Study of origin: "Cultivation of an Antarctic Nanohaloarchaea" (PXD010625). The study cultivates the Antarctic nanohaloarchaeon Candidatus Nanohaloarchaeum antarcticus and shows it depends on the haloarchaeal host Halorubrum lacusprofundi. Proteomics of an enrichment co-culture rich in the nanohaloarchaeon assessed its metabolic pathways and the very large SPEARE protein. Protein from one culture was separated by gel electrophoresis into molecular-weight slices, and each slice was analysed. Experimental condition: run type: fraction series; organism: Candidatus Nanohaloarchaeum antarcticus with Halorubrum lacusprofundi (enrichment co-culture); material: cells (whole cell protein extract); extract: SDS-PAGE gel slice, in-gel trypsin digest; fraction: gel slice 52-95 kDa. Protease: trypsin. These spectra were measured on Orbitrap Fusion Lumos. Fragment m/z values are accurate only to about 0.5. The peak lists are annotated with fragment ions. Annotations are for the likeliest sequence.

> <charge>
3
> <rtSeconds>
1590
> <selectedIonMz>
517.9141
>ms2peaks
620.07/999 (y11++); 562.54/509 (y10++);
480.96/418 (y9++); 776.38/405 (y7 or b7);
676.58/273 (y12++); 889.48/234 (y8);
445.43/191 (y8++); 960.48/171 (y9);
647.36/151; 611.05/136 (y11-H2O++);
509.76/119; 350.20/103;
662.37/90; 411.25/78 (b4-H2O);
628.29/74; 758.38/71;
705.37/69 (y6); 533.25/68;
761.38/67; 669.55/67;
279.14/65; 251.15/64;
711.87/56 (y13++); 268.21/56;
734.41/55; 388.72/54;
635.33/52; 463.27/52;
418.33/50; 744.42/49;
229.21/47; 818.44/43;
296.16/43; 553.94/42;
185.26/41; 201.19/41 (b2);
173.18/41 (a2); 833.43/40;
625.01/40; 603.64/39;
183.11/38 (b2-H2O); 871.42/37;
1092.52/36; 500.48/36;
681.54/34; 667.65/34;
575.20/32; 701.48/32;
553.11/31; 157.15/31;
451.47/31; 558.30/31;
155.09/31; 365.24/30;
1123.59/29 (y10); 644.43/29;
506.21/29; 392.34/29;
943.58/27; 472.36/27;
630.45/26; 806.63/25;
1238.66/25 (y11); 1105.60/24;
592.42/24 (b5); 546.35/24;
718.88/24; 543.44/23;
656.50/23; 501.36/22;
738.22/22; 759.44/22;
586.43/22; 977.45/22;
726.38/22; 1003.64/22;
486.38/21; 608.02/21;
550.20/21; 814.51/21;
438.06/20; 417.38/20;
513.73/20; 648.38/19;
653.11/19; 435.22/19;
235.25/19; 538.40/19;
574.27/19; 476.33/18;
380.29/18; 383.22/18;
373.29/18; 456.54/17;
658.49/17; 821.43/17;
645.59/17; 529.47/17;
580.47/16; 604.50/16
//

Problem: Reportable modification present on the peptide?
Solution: Modifications to report: none.

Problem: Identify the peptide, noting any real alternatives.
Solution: EAIDYALANDRDSV (prob. 0.99)

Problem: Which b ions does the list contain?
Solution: b2 and b5.